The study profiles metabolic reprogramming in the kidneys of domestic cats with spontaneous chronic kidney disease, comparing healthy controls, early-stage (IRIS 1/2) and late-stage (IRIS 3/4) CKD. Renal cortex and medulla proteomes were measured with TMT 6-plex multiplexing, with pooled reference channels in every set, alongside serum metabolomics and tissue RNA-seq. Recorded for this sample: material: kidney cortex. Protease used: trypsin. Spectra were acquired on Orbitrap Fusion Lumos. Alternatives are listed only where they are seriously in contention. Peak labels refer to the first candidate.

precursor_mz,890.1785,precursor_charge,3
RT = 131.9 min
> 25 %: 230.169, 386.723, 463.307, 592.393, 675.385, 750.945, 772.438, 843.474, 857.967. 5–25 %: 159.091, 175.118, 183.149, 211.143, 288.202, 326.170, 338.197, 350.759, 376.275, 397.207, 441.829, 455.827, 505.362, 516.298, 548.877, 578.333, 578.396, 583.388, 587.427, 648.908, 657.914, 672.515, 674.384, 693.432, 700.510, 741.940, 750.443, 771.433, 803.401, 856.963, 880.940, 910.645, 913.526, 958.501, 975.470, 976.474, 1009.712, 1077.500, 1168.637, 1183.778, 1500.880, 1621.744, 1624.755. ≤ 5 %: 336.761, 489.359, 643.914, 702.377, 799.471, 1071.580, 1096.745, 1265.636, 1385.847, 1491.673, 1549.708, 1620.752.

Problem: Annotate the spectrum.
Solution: 183.15 [internal IP-CO], 211.14 [internal IP], 230.17 [intact tag], 326.17 [internal DPL], 338.20 [y4++], 350.76 [b2++], 376.28 [y1], 386.72 [y5++], 397.21 [internal ADPL], 455.83 [b4++], 463.31 [y2], 505.36 [b5++], 548.88 [b6++], 578.33 [y3], 583.39 [b7-H2O++], 587.43 [b1], 592.39 [b7++], 648.91 [b8-H2O++], 657.91 [b8++], 672.52 [a2], 675.39 [y4], 693.43 [b9++], 700.51 [b2], 741.94 [b10-H2O++], 750.95 [b10++], 772.44 [y5], 799.47 [b11++], 843.47 [y6], 910.65 [b4], 913.53 [b13++], 958.50 [y7], 1009.71 [b5], 1071.58 [y8], 1096.75 [b6], 1168.64 [y9], 1183.78 [b7], 1385.85 [b9], 1500.88 [b10]

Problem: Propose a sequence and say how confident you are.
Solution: {"(tmt)-K(tmt)IPIVSSMADPLDAPPDSK(tmt)": "99%"}

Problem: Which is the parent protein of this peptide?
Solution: PDZ domain-containing protein (PDZK1, A0ABI7ZKX1), residues 540 to 558.